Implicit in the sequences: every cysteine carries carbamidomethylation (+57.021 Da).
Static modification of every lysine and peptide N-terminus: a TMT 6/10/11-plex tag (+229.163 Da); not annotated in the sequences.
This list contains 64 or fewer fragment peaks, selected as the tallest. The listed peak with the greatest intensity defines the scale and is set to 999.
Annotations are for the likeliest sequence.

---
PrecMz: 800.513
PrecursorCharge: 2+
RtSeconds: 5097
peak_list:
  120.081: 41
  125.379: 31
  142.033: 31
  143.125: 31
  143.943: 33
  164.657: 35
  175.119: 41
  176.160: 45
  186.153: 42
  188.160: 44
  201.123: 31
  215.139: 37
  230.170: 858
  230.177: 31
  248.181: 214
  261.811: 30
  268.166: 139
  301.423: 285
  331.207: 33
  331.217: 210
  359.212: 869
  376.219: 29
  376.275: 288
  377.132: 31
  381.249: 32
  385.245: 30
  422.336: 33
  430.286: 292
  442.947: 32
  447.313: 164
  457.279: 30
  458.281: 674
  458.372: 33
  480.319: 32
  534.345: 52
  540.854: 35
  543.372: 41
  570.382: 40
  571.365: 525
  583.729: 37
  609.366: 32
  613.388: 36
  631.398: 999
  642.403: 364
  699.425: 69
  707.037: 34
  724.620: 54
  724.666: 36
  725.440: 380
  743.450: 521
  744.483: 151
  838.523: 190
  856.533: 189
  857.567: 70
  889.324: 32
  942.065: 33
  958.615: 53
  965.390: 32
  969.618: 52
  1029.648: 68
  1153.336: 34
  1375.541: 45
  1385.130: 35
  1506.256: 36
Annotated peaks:
  376.275 y1
  447.313 y2
  534.345 y3
  631.398 y4
  744.483 y5
  857.567 y6
  958.615 y7
  1029.648 y8
  359.212 b1
  458.281 b2
  571.365 b3
  642.403 b4
  743.450 b5
  856.533 b6
  969.618 b7
  613.388 y4-H2O
  725.440 b5-H2O
  838.523 b6-H2O
  331.217 a1
  430.286 a2
  543.372 a3
  215.139 int(TL)
  385.245 int(VIAT)
  230.170 cleaved tag
Peptide: EVIATLLPSAK - 99%
Molecular formula: C68[13C]8H132N14[15N]2O20 | Bond coverage: 10 of 10 | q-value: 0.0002 | From protein: Motile sperm domain-containing protein 1 (Mospd1, Q8VEL0) | Species: Mus musculus | Residues the ladder does not order: none

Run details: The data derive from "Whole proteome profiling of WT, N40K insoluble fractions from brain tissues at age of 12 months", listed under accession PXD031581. The material is from Mus musculus. Sample details: run type: fraction series; material: hippocampus; time: 12 months of age; extract: RIPA-insoluble fraction (8 M urea, 2% SDS); tmt mix: wild type and N40K transgenic; fraction: 35. The proteins had been digested by trypsin. These are HCD spectra acquired on Q Exactive HF.